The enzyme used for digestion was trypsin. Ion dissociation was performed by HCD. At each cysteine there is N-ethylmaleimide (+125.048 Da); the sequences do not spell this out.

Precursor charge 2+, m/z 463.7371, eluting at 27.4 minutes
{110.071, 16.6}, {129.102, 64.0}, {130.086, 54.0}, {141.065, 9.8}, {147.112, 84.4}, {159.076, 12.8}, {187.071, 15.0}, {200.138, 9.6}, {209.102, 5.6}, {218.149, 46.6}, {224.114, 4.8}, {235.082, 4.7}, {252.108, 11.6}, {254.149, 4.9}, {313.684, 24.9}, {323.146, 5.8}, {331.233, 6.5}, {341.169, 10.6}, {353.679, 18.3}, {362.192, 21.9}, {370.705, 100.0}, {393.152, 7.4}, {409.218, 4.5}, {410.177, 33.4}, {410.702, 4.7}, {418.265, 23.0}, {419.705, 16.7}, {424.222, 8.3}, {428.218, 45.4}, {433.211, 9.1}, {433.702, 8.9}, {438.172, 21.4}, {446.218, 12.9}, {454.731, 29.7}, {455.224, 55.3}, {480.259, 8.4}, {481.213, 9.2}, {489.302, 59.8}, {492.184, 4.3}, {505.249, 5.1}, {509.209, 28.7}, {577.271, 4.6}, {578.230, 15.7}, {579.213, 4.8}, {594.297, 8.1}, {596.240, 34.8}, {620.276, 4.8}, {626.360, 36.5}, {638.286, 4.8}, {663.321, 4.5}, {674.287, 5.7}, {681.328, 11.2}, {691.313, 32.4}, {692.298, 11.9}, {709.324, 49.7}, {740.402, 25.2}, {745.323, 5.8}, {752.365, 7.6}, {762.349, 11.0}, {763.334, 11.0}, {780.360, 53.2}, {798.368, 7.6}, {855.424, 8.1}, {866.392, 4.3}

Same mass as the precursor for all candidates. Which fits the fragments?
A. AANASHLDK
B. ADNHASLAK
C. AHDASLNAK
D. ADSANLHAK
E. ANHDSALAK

Which one? B, ADNHASLAK.

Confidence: 0.99
Peak assignments: imm. H 110.07 | y(1)-H2O 129.10 | y(1)-NH3 130.09 | y(1) 147.11 | a(2) 159.08 | b(2) 187.07 | y(2)-H2O 200.14 | int(HA) 209.10 | y(2) 218.15 | int(NH-CO) 224.11 | int(NH) 252.11 | y(6)++ 313.68 | int(NHA) 323.15 | y(3) 331.23 | y(7)-NH3++ 362.19 | y(7)++ 370.71 | int(HASL) 409.22 | a(4) 410.18 | y(4) 418.27 | y(8)-NH3++ 419.71 | y(8)++ 428.22 | b(4) 438.17 | prec-H2O++ 454.73 | prec-NH3++ 455.22 | a(5) 481.21 | y(5) 489.30 | b(5)-NH3 492.18 | b(5) 509.21 | b(6)-H2O 578.23 | b(6)-NH3 579.21 | b(6) 596.24 | y(6) 626.36 | a(7) 681.33 | b(7)-H2O 691.31 | b(7)-NH3 692.30 | b(7) 709.32 | y(7) 740.40 | a(8) 752.37 | b(8)-H2O 762.35 | b(8)-NH3 763.33 | b(8) 780.36 | y(8) 855.42